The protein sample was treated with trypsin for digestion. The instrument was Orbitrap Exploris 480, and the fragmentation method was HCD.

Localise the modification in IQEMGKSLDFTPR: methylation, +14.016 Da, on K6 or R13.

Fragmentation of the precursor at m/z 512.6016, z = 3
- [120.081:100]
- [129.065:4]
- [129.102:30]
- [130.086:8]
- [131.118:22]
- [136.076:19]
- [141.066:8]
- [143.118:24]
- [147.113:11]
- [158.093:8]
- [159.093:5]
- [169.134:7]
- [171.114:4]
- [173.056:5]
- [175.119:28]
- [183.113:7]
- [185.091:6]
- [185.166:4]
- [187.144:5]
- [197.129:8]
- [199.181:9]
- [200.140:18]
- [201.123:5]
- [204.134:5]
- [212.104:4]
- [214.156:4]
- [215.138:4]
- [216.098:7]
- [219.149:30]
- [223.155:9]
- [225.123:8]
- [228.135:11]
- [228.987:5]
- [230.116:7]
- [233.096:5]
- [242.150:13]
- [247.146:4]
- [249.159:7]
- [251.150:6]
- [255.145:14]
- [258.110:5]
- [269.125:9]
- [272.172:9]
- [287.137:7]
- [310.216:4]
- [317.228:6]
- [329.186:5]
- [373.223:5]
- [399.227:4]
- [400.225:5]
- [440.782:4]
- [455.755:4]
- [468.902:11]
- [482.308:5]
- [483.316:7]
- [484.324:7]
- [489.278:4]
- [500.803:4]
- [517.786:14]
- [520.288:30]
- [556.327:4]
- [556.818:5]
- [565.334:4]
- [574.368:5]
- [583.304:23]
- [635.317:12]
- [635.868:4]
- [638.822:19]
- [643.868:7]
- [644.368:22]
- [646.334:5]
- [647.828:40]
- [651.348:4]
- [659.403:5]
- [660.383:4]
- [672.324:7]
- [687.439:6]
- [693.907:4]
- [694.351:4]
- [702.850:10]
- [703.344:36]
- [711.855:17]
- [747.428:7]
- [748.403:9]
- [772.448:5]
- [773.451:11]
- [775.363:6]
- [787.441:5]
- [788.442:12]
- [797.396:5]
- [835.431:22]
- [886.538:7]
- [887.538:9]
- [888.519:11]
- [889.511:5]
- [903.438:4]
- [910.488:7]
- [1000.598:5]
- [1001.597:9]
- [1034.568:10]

Modification at K6 explains y1 at 175.119, y4 at 520.288 and y7 at 835.431; modification at R13 does not. Assigned site K6: IQEMGK(+14.02)SLDFTPR.

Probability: 90%
Fragment ions: 175.119 = y1 | 272.172 = y2 | 373.223 = y3 | 520.288 = y4 | 635.317 = y5 | 748.403 = y6 | 835.431 = y7 | 489.278 = y8(2+) | 1034.568 = y9 | 517.786 = y9(2+) | 583.304 = y10(2+) | 647.828 = y11(2+) | 711.855 = y12(2+) | 242.150 = b2 | 158.093 = y1-17 | 255.145 = y2-17 | 638.822 = y11-18(2+) | 702.850 = y12-18(2+) | 703.344 = y12-17(2+) | 225.123 = b2-17 | 214.156 = a2 | 183.113 = SL-18 internal | 200.140 = GK(+14.02) internal | 201.123 = SL internal | 230.116 = QE-28 internal | 258.110 = QE internal | 120.081 = Imm-F